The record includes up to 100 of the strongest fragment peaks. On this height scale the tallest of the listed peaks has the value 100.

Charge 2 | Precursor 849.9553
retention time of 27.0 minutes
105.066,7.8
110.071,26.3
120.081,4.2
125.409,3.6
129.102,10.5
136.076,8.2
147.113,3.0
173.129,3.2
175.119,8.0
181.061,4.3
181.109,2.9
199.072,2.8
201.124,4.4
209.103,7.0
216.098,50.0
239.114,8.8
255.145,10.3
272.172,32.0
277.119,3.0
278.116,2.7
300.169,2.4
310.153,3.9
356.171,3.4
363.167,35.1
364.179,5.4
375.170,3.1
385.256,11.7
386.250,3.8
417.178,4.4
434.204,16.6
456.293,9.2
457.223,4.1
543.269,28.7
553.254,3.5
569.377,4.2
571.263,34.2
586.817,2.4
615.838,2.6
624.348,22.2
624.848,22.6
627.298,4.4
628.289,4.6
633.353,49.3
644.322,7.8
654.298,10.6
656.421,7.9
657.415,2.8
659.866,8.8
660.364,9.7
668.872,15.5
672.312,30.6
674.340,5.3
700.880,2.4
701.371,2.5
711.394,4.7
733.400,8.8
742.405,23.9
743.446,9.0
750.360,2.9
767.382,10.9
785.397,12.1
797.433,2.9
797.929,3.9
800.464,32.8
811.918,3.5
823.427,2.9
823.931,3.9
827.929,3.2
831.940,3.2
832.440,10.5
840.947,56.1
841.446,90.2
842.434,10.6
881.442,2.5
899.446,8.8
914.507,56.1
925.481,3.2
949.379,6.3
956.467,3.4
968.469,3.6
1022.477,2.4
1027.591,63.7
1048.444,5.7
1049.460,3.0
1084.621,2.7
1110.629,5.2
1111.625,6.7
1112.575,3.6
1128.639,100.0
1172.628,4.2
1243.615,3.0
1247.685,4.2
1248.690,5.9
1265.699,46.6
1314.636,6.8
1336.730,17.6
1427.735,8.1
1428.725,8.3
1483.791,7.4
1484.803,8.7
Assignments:
175.119,y1
272.172,y2
385.256,y3
456.293,y4
569.377,y5
743.446,y7
800.464,y8
914.507,y9
1027.591,y10
1128.639,y11
1265.699,y12
633.353,y12 2+
1336.730,y13
668.872,y13 2+
1483.791,y14
742.405,y14 2+
216.098,b2
363.167,b3
434.204,b4
571.263,b5
672.312,b6
785.397,b7
899.446,b8
956.467,b9
1243.615,b12
1314.636,b13
1427.735,b14
255.145,y2-NH3
1110.629,y11-H2O
1247.685,y12-H2O
624.348,y12-H2O 2+
659.866,y13-H2O 2+
660.364,y13-NH3 2+
733.400,y14-H2O 2+
797.433,y15-H2O 2+
797.929,y15-NH3 2+
199.072,b2-NH3
417.178,b4-NH3
553.254,b5-H2O
654.298,b6-H2O
767.382,b7-H2O
543.269,a5
840.947,precursor-H2O 2+
841.446,precursor-NH3 2+
173.129,SL-CO internal
181.109,AH-CO internal
201.124,SL internal
209.103,AH internal
239.114,HT internal
310.153,AHT internal
356.171,FAH internal
457.223,FAHT internal
110.071,Imm-H
120.081,Imm-F
624.848,y12-H2O 2+ M+1
1111.625,y11-H2O M+1
1248.690,y12-H2O M+1
1484.803,y14 M+1
Sequence: SQFAHTLNGSSLALPR - firm
Modifications: none
Molecular formula: C74H119N23O23
Cleavages seen: 13 of 15
Species: Cellulophaga lytica
Precursor neutral mass: 1697.896 Da

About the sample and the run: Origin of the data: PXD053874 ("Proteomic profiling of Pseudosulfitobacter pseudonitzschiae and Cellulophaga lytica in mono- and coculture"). The study covers Cellulophaga lytica and Pseudosulfitobacter pseudonitzschiae. Sample conditions: material: cells from agar colonies; medium: RMAR agar (1.2% agar). The protease used was trypsin. The instrument in this experiment was Orbitrap Exploris 480; ions were fragmented by HCD.